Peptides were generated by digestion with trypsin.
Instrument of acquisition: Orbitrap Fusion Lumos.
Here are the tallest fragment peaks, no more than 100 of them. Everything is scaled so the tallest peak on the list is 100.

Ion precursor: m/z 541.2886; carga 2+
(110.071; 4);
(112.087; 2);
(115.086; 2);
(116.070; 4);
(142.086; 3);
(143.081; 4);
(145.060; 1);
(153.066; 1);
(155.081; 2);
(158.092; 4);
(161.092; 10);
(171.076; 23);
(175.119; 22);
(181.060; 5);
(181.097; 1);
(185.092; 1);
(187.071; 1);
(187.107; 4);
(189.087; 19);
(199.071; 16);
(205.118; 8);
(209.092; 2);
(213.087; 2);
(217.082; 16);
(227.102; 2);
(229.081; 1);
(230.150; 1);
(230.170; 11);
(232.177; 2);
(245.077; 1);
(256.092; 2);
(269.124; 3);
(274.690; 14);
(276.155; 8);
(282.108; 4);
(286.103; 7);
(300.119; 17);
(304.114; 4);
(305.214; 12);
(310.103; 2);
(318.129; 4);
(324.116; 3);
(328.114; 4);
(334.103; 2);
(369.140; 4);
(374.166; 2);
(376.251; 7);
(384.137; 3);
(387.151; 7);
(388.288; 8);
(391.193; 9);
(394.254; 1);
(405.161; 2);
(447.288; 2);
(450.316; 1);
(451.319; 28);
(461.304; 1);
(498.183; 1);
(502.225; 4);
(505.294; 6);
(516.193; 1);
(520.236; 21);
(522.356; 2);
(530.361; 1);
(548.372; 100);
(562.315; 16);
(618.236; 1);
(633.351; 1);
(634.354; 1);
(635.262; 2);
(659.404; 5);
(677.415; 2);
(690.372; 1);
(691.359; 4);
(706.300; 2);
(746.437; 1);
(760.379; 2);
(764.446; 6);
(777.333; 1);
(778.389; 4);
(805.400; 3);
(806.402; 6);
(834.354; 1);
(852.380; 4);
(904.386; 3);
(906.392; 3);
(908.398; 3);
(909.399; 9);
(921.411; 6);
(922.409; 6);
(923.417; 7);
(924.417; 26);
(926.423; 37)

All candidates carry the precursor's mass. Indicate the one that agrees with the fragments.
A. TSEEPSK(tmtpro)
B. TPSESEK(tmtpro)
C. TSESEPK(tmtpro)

(C)

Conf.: very high, 98%
Fragment assignments:
| m/z | ion |
|---|---|
| 161.092 | a2 |
| 171.076 | b2-H2O |
| 189.087 | b2 |
| 286.103 | int. SES-H2O |
| 300.119 | b3-H2O |
| 304.114 | int. SES |
| 305.214 | intact tag |
| 318.129 | b3 |
| 387.151 | b4-H2O |
| 405.161 | b4 |
| 451.319 | y1 |
| 516.193 | b5-H2O |
| 530.361 | y2-H2O |
| 548.372 | y2 |
| 659.404 | y3-H2O |
| 677.415 | y3 |
| 746.437 | y4-H2O |
| 764.446 | y4 |